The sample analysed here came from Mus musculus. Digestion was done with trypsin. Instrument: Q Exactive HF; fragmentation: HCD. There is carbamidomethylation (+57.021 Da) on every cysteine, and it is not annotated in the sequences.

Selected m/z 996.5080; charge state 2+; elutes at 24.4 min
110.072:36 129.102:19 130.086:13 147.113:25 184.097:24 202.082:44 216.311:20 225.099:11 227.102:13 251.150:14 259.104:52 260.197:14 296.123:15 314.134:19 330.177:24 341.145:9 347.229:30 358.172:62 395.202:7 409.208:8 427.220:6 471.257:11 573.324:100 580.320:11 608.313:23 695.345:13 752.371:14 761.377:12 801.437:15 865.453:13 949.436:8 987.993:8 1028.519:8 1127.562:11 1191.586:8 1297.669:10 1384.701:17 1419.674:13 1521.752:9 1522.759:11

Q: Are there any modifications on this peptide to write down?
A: Yes. Modification(s): succinylation on K12.

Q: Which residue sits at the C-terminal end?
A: K (lysine).

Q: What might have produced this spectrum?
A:
1. NSGVIHSGIYYK[+100.0160]PESLK | probable

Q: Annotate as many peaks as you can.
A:
110.072: immonium H
129.102: y(1)-18
130.086: y(1)-17
147.113: y(1)
202.082: b(2)
225.099: internal-HS
227.102: internal-PE
251.150: internal-IH
259.104: b(3)
260.197: y(2)
296.123: internal-PES-18
314.134: internal-PES
330.177: a(4)
341.145: b(4)-17
347.229: y(3)
358.172: b(4)
395.202: internal-IHSG
427.220: internal-PESL
471.257: b(5)
573.324: y(5)
580.320: a(6)
608.313: b(6)
695.345: b(7)
752.371: b(8)
761.377: y(12)^2
801.437: y(6)
865.453: b(9)
987.993: p-17^2
1028.519: b(10)
1127.562: y(8)
1191.586: b(11)
1297.669: y(10)
1384.701: y(11)
1521.752: y(12)
1522.759: y(12) 13C

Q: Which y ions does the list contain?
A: y1, y2, y3, y5, y6, y8, y10, y11 and y12.